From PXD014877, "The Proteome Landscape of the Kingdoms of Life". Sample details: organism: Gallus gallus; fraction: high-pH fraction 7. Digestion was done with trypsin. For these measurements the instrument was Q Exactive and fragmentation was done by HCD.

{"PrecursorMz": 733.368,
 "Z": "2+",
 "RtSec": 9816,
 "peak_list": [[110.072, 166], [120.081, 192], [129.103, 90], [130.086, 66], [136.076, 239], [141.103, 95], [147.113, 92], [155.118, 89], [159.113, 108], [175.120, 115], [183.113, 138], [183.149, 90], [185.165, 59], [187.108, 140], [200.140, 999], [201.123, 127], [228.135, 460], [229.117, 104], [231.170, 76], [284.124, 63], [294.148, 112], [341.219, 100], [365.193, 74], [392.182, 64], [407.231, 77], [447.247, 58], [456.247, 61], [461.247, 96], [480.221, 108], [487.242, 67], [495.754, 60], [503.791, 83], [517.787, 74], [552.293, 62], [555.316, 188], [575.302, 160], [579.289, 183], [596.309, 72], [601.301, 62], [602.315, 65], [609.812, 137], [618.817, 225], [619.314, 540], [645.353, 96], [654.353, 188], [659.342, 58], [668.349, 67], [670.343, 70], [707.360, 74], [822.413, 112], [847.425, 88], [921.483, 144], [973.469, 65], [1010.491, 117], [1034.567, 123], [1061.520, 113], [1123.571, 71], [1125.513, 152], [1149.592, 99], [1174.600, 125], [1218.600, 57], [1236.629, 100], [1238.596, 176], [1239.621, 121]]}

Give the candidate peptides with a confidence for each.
{"NILDYIDPDIM[Oxidation]K": "secure"}

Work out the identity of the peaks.
y(1)-H2O at 129.103, y(1)-NH3 at 130.086, immonium Y at 136.076, y(1) at 147.113, a(2) at 200.140, b(2) at 228.135, y(2) at 294.148, b(3) at 341.219, int(LDY) at 392.182, y(3) at 407.231, b(4) at 456.247, y(5)-CH4SO at 555.316, b(5)-H2O at 601.301, b(5) at 619.314, y(6)-CH4SO at 670.343, b(7) at 847.425, y(8) at 1010.491, y(9)-CH4SO at 1061.520, y(9) at 1125.513, y(10)-CH4SO at 1174.600, y(10) at 1238.596

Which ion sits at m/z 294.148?
The identity of the m/z 294.148 peak is y(2): the last 2 residues (MK), charge 1+.